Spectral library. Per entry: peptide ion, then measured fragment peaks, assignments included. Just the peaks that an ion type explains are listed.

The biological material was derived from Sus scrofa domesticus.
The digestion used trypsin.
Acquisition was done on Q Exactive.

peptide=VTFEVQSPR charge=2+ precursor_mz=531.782
moz = 101.071 relInt = 13 ann = imm(Q)
moz = 102.055 relInt = 18 ann = imm(E)
moz = 120.081 relInt = 100 ann = imm(F)
moz = 157.109 relInt = 5 ann = y1-H2O+
moz = 158.092 relInt = 14 ann = y1-NH3+
moz = 173.128 relInt = 87 ann = a2+
moz = 175.119 relInt = 48 ann = y1+
moz = 183.113 relInt = 26 ann = b2-H2O+
moz = 201.123 relInt = 68 ann = b2+
moz = 216.098 relInt = 5 ann = int QS
moz = 221.128 relInt = 27 ann = int TF-CO
moz = 229.119 relInt = 6 ann = int EV
moz = 249.123 relInt = 38 ann = int TF
moz = 255.145 relInt = 15 ann = y2-NH3+
moz = 272.171 relInt = 10 ann = y2+
moz = 277.118 relInt = 24 ann = int FE
moz = 342.179 relInt = 11 ann = y3-NH3+
moz = 359.203 relInt = 27 ann = y3+
moz = 487.263 relInt = 35 ann = y4+
moz = 586.330 relInt = 64 ann = y5+
moz = 697.358 relInt = 5 ann = y6-H2O+
moz = 715.373 relInt = 58 ann = y6+
moz = 862.439 relInt = 76 ann = y7+
moz = 963.489 relInt = 33 ann = y8+
Confidence: 99%